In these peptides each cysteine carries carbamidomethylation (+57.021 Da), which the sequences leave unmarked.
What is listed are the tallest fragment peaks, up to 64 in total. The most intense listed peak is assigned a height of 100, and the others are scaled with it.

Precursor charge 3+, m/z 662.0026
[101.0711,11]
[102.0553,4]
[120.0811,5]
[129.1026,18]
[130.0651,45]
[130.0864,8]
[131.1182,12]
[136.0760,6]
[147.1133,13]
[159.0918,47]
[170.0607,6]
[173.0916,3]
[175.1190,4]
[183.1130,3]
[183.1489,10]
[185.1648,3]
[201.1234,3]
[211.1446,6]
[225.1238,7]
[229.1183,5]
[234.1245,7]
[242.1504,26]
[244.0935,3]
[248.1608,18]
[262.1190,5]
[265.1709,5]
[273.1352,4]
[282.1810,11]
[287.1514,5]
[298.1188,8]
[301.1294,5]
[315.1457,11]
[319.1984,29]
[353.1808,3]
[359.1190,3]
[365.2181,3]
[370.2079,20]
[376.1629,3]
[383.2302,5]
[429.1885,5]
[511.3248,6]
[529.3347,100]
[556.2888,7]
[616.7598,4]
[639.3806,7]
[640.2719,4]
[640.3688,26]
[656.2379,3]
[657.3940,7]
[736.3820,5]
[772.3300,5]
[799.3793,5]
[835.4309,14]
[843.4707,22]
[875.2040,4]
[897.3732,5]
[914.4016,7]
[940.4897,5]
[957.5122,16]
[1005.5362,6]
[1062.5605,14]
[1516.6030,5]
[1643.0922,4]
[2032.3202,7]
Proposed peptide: LQQWNEDLNWQPIATK
Posterior probability: 99%
Mods: none
Chemical formula: C90H134N24O27
Monoisotopic mass: 1982.9850 Da
Precursor mass error: +0.5 ppm
Observed mass: 1982.986 Da
Ion assignments:
- y1 +K, 147.1133
- y2 +T, 248.1608
- y3 +A, 319.1984
- y5 +PI, 529.3347
- y5(2+), 265.1709
- y6 +Q, 657.3940
- y7 +W, 843.4707
- y8 +N, 957.5122
- b2 +LQ, 242.1504
- b3 +Q, 370.2079
- b4 +W, 556.2888
- b6 +NE, 799.3793
- b7 +D, 914.4016
- y1-18, 129.1026
- y1-17, 130.0864
- y5-18, 511.3248
- y6-18, 639.3806
- y6-17, 640.3688
- y8-17, 940.4897
- b2-17, 225.1238
- b3-17, 353.1808
- b7-17, 897.3732
- int(AT), 173.0916
- int(PI-28), 183.1489
- int(DL-28), 201.1234
- int(PI), 211.1446
- int(DL), 229.1183
- int(NE), 244.0935
- int(WN-28), 273.1352
- int(PIA), 282.1810
- int(QW-28), 287.1514
- int(WN), 301.1294
- int(QW), 315.1457
- int(NED), 359.1190
- int(PIAT), 383.2302
- int(QWN), 429.1885
- Q immonium, 101.0711
- E immonium, 102.0553
- W immonium, 159.0918

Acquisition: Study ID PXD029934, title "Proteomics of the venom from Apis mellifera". The sample derives from Apis mellifera. Conditions of this sample: material: crude venom. Enzyme: trypsin. Analysis was carried out on Q Exactive HF-X.